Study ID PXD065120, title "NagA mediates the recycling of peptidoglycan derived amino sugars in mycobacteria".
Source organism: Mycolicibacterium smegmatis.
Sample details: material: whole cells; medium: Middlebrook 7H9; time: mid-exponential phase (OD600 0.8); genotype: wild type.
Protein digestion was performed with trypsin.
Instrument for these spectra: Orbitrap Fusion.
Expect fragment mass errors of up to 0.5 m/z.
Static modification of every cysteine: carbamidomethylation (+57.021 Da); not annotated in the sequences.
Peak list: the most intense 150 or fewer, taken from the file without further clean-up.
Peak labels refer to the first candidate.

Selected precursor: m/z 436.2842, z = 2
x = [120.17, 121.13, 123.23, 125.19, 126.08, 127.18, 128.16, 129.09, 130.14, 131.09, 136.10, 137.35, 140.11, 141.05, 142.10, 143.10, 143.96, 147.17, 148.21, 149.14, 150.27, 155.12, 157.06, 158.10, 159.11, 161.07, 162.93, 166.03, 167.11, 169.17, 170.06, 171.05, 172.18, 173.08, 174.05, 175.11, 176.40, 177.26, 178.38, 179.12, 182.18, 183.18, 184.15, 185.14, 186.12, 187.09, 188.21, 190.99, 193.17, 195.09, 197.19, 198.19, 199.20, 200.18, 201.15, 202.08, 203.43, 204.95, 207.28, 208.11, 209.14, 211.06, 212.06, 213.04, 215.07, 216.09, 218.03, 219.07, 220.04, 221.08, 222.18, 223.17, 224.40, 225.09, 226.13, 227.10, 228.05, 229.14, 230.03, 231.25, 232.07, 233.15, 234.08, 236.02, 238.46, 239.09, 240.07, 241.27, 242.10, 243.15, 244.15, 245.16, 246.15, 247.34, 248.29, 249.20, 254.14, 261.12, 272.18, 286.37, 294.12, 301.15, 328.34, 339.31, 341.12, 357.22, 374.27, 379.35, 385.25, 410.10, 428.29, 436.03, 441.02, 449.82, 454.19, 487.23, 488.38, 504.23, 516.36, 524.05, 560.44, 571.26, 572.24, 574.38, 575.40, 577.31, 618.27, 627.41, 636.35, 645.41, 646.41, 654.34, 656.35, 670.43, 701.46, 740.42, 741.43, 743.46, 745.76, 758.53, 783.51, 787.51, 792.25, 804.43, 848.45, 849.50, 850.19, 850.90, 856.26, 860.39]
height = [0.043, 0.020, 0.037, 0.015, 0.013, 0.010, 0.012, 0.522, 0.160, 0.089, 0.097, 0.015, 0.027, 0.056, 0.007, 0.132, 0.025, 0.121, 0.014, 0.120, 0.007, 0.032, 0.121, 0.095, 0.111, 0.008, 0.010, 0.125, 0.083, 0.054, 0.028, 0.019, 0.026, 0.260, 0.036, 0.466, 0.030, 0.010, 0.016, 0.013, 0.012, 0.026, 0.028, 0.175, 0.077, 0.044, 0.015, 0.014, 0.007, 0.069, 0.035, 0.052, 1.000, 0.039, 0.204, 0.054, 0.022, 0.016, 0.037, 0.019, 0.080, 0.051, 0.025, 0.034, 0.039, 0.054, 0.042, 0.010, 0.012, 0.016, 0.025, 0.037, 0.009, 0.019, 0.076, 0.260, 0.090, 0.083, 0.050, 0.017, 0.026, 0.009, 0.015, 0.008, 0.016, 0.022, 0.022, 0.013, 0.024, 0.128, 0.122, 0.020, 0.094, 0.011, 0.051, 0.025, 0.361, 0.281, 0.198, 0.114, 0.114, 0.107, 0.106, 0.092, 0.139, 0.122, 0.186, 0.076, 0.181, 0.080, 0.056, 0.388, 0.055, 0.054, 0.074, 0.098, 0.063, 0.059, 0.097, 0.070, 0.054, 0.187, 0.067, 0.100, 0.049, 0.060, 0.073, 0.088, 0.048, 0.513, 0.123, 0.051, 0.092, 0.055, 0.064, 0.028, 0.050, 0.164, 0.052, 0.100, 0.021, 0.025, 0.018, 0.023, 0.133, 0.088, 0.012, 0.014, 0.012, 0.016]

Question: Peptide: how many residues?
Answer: It has 8 residues.

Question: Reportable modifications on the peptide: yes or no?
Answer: No, none.

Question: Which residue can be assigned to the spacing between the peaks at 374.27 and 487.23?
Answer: The distance between the peaks is 112.96, which fits the residue mass of leucine or isoleucine (L/I), 113.08.

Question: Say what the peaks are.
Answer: 147.17 is y1 +K | 261.12 is y2 +N | 374.27 is y3 +L | 487.23 is y4 +L | 574.38 is y5 +S | 645.41 is y6 +A | 758.53 is y7 +I | 227.10 is b2 +LI | 385.25 is b4 +AS | 129.09 is y1-H2O | 243.15 is y2-H2O | 627.41 is y6-H2O | 740.42 is y7-H2O | 741.43 is y7-NH3 | 209.14 is b2-H2O | 199.20 is a2 | 357.22 is y3-NH3 or a4 | 575.40 is y5 isotope | 646.41 is y6 isotope

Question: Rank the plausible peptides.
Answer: LIASLLNK
Match probability: 99%

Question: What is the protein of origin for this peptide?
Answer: Transcriptional regulator, MerR family protein (MSMEG_4765, A0R1I4), residues 66 to 73 (shared; other genes: 1).